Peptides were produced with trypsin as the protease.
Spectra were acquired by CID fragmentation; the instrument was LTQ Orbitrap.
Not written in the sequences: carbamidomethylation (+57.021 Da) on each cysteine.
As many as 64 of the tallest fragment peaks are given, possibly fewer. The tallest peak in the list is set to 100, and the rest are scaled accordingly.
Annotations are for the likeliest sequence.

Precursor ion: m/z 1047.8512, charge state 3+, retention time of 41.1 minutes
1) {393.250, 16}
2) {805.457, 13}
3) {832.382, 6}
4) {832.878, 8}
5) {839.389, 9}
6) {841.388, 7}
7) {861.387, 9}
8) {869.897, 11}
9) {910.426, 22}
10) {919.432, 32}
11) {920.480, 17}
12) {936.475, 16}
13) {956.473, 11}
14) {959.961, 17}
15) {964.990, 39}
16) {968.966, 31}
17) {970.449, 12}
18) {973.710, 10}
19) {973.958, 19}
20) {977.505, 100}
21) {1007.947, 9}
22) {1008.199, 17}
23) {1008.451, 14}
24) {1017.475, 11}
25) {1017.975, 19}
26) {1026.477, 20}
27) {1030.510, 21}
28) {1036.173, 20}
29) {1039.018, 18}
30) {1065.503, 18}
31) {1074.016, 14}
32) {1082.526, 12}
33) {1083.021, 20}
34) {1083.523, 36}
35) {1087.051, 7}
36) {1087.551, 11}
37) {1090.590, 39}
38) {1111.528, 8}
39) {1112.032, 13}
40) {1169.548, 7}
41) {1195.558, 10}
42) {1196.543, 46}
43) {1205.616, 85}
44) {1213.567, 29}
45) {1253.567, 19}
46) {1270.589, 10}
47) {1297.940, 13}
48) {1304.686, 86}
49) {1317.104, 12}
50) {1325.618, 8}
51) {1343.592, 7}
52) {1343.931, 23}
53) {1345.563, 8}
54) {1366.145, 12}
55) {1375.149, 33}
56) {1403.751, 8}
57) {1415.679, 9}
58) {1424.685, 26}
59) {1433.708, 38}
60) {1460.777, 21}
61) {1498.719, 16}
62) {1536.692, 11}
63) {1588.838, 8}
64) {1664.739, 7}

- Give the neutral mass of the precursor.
  3140.532 Da [(m/z − 1.00728) × 3].

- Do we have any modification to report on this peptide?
  No modification to report.

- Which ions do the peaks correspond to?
  393.250 y3 +VFK; 805.457 y7; 920.480 y8 +D; 977.505 y9 +G; 1090.590 y10 +I; 1205.616 y11 +D; 1304.686 y12 +V; 1403.751 y13 +V; 1460.777 y14 +G; 1588.838 y16 +GA; 936.475 y19++ +PGE; 964.990 y20++ +G; 1030.510 y21++ +M; 1087.051 y22++ +L; 1433.708 y29++; 1082.526 b10; 1213.567 b11 +M; 1270.589 b12 +G; 841.388 b17++; 869.897 b18++ +G; 919.432 b19++ +V; 968.966 b20++ +V; 1026.477 b21++ +D; 1083.021 b22++ +I; 1111.528 b23++ +G; 1325.618 b27++; 1375.149 b28++ +V; 956.473 y20-NH3++; 1498.719 y30-NH3++; 1065.503 b10-NH3; 1195.558 b11-H2O; 1196.543 b11-NH3; 1253.567 b12-NH3; 1536.692 b15-NH3; 1664.739 b17-NH3; 832.382 b17-H2O++; 832.878 b17-NH3++; 861.387 b18-NH3++; 910.426 b19-H2O++; 959.961 b20-H2O++; 1017.475 b21-H2O++; 1017.975 b21-NH3++; 1074.016 b22-H2O++; 1317.104 b27-NH3++; 1366.145 b28-H2O++; 1415.679 b29-H2O++; 1083.523 b22++ iso1; 1087.551 y22++ iso1; 1112.032 b23++ iso1

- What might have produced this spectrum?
  QFPTSGDHVLMGPGEGAGVVDIGDNQAVVFK
ID confidence: 0.99